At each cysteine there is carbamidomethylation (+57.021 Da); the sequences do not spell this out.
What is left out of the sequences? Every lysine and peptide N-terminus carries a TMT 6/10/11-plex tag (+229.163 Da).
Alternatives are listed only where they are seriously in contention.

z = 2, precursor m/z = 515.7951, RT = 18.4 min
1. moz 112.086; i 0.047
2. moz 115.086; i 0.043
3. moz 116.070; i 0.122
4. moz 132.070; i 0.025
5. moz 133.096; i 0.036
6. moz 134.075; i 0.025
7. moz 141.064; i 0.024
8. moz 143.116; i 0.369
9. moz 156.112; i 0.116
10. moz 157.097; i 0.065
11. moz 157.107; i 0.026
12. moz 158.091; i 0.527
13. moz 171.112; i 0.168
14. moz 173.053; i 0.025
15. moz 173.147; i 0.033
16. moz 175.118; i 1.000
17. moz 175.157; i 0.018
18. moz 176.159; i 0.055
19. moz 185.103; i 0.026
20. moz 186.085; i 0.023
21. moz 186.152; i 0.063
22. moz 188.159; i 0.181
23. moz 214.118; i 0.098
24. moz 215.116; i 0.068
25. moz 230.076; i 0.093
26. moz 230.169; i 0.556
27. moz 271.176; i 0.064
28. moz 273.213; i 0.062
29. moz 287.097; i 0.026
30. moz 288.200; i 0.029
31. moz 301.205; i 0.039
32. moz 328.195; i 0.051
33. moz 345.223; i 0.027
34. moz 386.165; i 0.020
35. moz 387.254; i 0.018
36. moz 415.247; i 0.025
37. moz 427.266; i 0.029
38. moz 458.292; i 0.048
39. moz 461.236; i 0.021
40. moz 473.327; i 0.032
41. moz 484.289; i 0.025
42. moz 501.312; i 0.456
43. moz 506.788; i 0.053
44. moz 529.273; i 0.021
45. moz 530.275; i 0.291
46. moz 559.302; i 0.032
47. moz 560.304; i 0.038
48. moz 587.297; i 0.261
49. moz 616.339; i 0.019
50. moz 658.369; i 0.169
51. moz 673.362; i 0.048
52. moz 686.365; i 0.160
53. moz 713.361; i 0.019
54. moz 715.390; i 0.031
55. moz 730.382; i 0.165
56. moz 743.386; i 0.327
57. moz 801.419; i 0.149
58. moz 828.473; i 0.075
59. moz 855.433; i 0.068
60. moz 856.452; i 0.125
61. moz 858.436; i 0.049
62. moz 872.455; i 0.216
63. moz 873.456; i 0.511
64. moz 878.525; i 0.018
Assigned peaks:
175.118: y1 +R
288.200: y2 +L
345.223: y3 +G
501.312: y5 +GV
616.339: y6 +D
673.362: y7 +G
730.382: y8 +G
301.205: b1 +A
415.247: b3 +GG
530.275: b4 +D
587.297: b5 +G
686.365: b6 +V
743.386: b7 +G
157.107: y1-H2O
158.091: y1-NH3
271.176: y2-NH3
328.195: y3-NH3
427.266: y4-NH3
484.289: y5-NH3
713.361: y8-NH3
273.213: a1
387.254: a3
559.302: a5
658.369: a6
715.390: a7
506.788: precursor-H2O²⁺
143.116: internal GL-CO
157.097: internal GV
171.112: internal GL
173.053: internal GD
214.118: internal GVG
230.076: internal GGD
287.097: internal GGDG
112.086: immonium R-NH3
230.169: whole tag
Top candidate: AGGDGVGLR
Est. probability: 0.99
Chemical formula: C40[13C]4H76N13[15N]O14 | Monoisotopic mass: 1029.5770 Da | Matched intensity: 71% | Backbone bonds with an ion: 8 of 8 | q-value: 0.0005 | Precursor neutral mass: 1029.576 Da | Order taken from the database: none

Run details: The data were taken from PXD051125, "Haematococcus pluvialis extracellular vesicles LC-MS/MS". The sample: organism: Haematococcus pluvialis; material: extracellular vesicles from culture medium; treatment: high light (350 µmol/m2/s) and sodium acetate (45 mM) stress; extract: exosome protein extraction kit, tryptic peptides; method: TMT labelling, HPLC fractionation, LC-MS/MS. Proteolysis was carried out with trypsin.